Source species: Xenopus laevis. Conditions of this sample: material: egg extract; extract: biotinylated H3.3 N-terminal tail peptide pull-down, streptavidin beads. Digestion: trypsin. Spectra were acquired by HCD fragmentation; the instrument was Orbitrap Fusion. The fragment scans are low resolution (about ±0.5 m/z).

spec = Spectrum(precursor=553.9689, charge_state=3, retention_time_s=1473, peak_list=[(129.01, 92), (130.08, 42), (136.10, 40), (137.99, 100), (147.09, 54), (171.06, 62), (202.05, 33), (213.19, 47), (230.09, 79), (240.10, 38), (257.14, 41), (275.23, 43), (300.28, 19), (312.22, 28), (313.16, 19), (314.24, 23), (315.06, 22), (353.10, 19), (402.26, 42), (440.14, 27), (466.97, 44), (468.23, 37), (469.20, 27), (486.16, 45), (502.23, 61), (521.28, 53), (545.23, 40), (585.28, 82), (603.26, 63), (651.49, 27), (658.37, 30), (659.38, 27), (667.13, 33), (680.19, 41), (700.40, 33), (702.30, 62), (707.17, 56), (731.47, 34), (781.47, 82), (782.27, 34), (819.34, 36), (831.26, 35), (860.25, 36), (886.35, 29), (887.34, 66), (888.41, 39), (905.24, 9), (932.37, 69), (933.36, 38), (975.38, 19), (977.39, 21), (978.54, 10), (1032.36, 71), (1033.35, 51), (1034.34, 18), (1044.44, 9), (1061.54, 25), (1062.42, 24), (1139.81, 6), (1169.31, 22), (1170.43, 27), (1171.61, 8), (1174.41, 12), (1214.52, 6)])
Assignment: TQQQIETEVTNIKK
Certainty: confident, 99%
Other candidates: none found
Mods: none; Elemental formula: C70H122N20O26; Precursor mass error: +0.6 ppm; Backbone bonds with an ion: 10 of 13
Annotated peaks: 129.01: y1-H2O; 147.09: y1; 202.05: a2; 230.09: b2; 257.14: y2-H2O; 275.23: y2; 300.28: b5++; 466.97: y8++; 486.16: b4; 502.23: y4; 603.26: y5; 702.30: y6; 831.26: y7; 932.37: y8; 933.36: y8 isotope; 1044.44: y9-NH3; 1061.54: y9; 1174.41: y10